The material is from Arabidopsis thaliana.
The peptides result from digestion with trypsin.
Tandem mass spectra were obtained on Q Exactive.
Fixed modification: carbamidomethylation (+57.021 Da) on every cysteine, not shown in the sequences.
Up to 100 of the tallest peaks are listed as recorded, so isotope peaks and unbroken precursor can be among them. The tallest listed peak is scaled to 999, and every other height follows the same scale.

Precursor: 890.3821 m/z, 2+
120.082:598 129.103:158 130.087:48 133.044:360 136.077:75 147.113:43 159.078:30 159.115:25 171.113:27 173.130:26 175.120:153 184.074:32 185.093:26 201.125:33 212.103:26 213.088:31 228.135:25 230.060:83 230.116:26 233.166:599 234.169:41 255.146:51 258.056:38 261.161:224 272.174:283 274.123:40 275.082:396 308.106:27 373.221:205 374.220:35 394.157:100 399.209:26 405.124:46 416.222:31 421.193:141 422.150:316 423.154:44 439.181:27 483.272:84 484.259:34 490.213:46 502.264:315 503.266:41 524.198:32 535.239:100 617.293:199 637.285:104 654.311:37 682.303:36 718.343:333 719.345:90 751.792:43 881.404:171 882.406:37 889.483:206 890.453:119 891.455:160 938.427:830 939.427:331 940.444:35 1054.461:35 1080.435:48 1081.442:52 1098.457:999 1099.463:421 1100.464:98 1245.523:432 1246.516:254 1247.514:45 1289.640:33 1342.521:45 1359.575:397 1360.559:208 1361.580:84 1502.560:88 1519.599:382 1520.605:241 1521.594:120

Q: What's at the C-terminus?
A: That is arginine (R).

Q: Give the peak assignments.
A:
175.120,y1
272.174,y2
373.221,y3
502.264,y4
617.293,y5
718.343,y6
881.404,y7
938.427,y8
1098.457,y9
1245.523,y10
1359.575,y11
1519.599,y12
261.161,b2
421.193,b3
535.239,b4
682.303,b5
255.146,y2-NH3
484.259,y4-H2O
751.792,y12-NH3^2
233.166,a2
654.311,a5
274.123,IC internal
275.082,CN internal
308.106,FC internal
422.150,CNF internal
120.082,F immonium
133.044,C(cam) immonium
136.077,Y immonium
234.169,a2+i
423.154,CNF internal+i
503.266,y4+i
719.345,y6+i
882.406,y7+i
939.427,y8+i
1099.463,y9+i
1100.464,y9+2i
1246.516,y10+i
1247.514,y10+2i
1520.605,y12+i

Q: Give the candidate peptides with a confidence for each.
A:
1. FICNFCGYTDETPR: very high

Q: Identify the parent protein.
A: Protein transport protein SEC24 C (SEC24C, Q9M081), residues 450 to 463; number of other genes with the same peptide: 3.

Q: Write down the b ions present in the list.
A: b2, b3, b4 and b5.

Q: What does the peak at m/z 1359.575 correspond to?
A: The m/z 1359.575 peak is y11, meaning the last 11 residues (NFCGYTDETPR), charge 1+.

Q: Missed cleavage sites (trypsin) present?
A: Zero missed sites.